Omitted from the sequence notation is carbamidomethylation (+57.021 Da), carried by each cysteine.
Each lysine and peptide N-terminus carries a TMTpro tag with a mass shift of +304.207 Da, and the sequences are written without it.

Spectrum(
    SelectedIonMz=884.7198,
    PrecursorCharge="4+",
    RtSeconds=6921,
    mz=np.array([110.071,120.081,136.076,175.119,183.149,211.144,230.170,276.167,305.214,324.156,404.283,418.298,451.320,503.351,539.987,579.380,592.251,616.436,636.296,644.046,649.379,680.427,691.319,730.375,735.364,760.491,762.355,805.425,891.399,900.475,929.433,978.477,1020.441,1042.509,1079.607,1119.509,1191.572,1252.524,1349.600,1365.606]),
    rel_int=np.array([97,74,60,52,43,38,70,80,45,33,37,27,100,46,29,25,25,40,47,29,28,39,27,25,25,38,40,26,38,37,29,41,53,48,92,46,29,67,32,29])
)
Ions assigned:
ion	m/z
y1 +R	175.12
y4 +QEC	592.25
y5 +V	691.32
y6 +A	762.36
y7 +E	891.40
y8 +E	1020.44
y9 +V	1119.51
y11 +TE	1349.60
b6+++	539.99
b9+++ +LSQ	649.38
cleaved tag	305.21
Peptide candidates:
* KKM[Oxidation]DADLSQLQTEVEEAVQECR, probability 90%
Mods: oxidation on M3
Molecular formula: C130[13C]21H254N34[15N]6O51S2
Precursor error: +0.6 ppm
Protein: Myosin-7 (MYH7, P12883)
Location: 1728-1749
Species: Homo sapiens
Measured neutral mass: 3534.850 Da
Order not fixed by the main ion series: K1-D6, L7-Q9, L10-Q11, T12-E13, Q19-C21
Another precursor seems to contribute: VVISGFGDPLICDNQVSTGDTR [z=3] - y2 276.17, b2 503.35, b3 616.44, y6 636.30, y7 735.36, b5 760.49, b8 1079.61, y11 1252.52, y12 1365.61

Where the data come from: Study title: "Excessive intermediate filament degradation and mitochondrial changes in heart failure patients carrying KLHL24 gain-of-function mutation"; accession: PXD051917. In terms of species, the sample is from Homo sapiens. Protease: trypsin. MS instrument: Orbitrap Exploris 480 | fragmentation: HCD.